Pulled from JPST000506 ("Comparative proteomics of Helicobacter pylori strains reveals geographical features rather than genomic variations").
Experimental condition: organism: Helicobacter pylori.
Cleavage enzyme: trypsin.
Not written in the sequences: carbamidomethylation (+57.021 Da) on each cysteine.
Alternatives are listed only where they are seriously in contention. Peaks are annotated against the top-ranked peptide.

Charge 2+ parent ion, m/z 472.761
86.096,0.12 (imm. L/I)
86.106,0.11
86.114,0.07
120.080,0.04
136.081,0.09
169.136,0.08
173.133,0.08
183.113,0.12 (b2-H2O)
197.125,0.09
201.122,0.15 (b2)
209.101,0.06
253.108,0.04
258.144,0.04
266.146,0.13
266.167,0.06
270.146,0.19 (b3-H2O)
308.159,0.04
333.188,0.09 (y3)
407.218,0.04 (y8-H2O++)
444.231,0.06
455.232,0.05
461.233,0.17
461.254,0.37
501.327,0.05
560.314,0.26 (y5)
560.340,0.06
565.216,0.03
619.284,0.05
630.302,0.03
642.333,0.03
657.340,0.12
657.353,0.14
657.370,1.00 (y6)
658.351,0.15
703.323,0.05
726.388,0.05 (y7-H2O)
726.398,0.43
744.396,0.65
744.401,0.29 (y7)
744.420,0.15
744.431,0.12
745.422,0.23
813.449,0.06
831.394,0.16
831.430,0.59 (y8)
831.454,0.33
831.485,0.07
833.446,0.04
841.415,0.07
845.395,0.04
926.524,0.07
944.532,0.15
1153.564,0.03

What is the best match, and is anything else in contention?
ISSPVQSAR (99%)